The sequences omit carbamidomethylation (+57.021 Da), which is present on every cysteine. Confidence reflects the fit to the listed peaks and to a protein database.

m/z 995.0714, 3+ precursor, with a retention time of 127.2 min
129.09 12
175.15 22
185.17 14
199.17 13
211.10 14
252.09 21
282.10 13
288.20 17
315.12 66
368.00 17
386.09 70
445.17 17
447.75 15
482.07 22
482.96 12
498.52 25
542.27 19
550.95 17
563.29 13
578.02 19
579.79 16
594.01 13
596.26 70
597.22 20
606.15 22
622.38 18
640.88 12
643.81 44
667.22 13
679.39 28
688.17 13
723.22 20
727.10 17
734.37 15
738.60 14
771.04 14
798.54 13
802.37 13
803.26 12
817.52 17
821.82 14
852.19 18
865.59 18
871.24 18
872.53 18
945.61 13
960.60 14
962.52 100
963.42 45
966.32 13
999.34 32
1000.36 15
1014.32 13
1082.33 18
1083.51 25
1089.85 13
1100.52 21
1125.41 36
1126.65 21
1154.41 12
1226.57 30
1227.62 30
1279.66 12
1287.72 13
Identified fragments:
175.15,y(1)
288.20,y(2)
550.95,b(9)-98^2
563.29,y(9)^2
606.15,y(5)
643.81,b(11)-98^2
679.39,b(12)-98^2
723.22,b(6)-98
734.37,y(6)
865.59,y(7)
999.34,b(8)-98
1000.36,b(8)-98+i
1082.33,y(20)^2
1100.52,b(9)-98
1125.41,y(9) or b(20)^2
1226.57,y(10)
1279.66,y(11)-18
Peptide: [+42.0106]-S[+79.9663]DEEHTFETADAGSSATYPMQCSALR - good, 85%; alternatively [+42.0106]-SDEEHT[+79.9663]FETADAGSSATYPMQCSALR - speculative, 15%
Too few site-determining ions to place the modification firmly.
Theoretical neutral mass: 2982.1685 Da
Share of listed intensity explained: 27%
Bond coverage: 8 of 25
Taxon: Saccharomyces cerevisiae
Measured neutral mass: 2982.192 Da
Order not shown by the fragments: S1-T6, F7-A16, Y18-P19, C22-A24

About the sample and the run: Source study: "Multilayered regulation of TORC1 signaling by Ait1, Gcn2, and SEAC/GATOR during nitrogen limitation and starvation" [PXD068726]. The sample derives from Saccharomyces cerevisiae. Proteins reduced/alkylated (TCEP, iodoacetamide), digested with LysC then trypsin, C18 desalted, phosphopeptides enriched with Ti(IV)-IMAC (flow-through kept for total protein); label-free LC-MS/MS on Orbitrap Fusion Lumos. Protein cleavage by trypsin. Data acquired on Orbitrap Fusion Lumos. Fragment tolerance: 0.5 m/z.